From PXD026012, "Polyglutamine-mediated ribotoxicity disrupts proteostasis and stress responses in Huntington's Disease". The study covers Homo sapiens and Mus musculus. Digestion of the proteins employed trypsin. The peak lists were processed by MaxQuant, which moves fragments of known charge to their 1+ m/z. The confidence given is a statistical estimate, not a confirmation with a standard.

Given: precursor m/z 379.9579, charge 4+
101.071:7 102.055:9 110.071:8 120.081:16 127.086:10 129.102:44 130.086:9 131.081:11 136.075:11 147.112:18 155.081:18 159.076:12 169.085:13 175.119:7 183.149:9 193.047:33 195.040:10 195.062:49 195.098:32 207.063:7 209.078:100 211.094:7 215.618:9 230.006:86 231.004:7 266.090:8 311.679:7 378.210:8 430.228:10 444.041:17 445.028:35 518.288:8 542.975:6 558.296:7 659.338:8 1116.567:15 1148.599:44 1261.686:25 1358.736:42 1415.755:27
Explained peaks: 102.055 = Imm-E | 120.081 = Imm-F | 129.102 = y1-H2O | 130.086 = y1-NH3 | 131.081 = a2 | 147.112 = y1 | 159.076 = b2 | 215.618 = y4^2+ | 430.228 = y4 | 1148.599 = y11 | 1261.686 = y12 | 1358.736 = y13 | 1415.755 = y14
Best hit: TGPLSGKKFGNPGEK
Confidence: 90%
Formula: C67H109N19O21; Calculated mass: 1515.8045 Da; Precursor mass error: -1.3 ppm; Matched intensity: 34%; Bonds covered: 6 of 14; Neutral mass: 1515.802 Da; Stretches of unproven order: S5-N11, P12-E14